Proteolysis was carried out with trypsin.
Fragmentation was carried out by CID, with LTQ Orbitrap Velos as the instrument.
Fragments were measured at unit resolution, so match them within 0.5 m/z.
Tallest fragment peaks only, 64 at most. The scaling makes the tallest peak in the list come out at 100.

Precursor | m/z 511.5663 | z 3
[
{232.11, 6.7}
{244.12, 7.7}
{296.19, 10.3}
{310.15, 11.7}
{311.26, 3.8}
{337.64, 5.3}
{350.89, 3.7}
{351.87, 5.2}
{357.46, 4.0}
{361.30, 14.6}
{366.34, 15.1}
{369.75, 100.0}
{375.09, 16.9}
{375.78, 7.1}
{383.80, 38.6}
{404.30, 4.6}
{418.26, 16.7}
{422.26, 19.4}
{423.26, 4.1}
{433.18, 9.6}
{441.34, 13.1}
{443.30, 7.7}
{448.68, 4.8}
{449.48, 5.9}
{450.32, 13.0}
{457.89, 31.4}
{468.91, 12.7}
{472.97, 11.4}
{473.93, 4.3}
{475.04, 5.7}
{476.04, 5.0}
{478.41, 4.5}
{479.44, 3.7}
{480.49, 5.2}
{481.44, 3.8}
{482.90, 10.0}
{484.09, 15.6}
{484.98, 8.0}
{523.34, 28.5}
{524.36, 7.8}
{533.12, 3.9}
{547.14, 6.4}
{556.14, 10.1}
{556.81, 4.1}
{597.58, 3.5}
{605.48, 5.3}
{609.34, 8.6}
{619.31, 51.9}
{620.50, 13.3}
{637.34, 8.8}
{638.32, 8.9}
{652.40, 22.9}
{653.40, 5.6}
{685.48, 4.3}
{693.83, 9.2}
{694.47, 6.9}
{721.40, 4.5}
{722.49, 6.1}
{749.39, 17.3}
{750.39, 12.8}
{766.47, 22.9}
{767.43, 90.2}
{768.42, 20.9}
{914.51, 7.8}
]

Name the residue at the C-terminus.
Lysine, written K.

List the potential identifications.
M(ox)REWFS(fo)ETFQK 0.90

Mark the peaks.
422.26 [y3], 523.34 [y4], 652.40 [y5], 767.43 [y6], 914.51 [y7], 457.89 [y7++], 433.18 [b3], 619.31 [b4], 310.15 [b4++], 766.47 [b5], 383.80 [b5++], 441.34 [b6++], 556.14 [b8++], 404.30 [y3-H2O], 693.83 [b10++ or y10++], 749.39 [y6-H2O or b5-NH3], 423.26 [y3 13C], 524.36 [y4 13C], 620.50 [b4 13C], 653.40 [y5 13C], 768.42 [y6 13C]